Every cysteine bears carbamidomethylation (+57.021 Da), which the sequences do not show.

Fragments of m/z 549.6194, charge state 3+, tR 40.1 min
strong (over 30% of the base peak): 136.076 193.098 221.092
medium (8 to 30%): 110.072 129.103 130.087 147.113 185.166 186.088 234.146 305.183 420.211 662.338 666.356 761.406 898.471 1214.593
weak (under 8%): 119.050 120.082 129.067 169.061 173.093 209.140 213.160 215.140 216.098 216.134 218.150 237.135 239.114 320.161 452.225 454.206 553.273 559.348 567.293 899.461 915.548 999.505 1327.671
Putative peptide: GYVLTNTHVIEDASK
Posterior probability: 99%
Modified residues: none; Elemental formula: C72H115N19O25; Precursor error: +3.2 ppm; Explained intensity: 86%; Bond coverage: 11 of 14; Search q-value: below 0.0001; Protein: Trypsin (FUT82_10710, A0A0B7GW20); Residues: 122-136; Measured neutral mass: 1645.836 Da; Stretches of unproven order: G1-Y2, T5-N6, I10-E11
Interpreted peaks: y1 +K at 147.113, y2 +S at 234.146, y3 +A at 305.183, y4 +D at 420.211, y6 +IE at 662.338, y7 +V at 761.406, y8 +H at 898.471, y9 +T at 999.505, y11 +TN at 1214.593, b2 +GY at 221.092, b3 +V at 320.161, y1-H2O at 129.103, y1-NH3 at 130.087, y2-H2O at 216.134, a2 at 193.098, VL-CO internal at 185.166, HV-CO internal at 209.140, VL internal at 213.160, LT internal at 215.140, TN internal at 216.098, HV internal at 237.135, TH internal at 239.114, NTHV internal at 452.225, TNTH internal at 454.206, H immonium at 110.072, Y immonium at 136.076

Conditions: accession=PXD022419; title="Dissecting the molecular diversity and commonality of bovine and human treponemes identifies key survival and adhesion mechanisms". Recorded for this sample: material: cell pellet. The peptides come from proteins digested with trypsin. Source instrument: Q Exactive.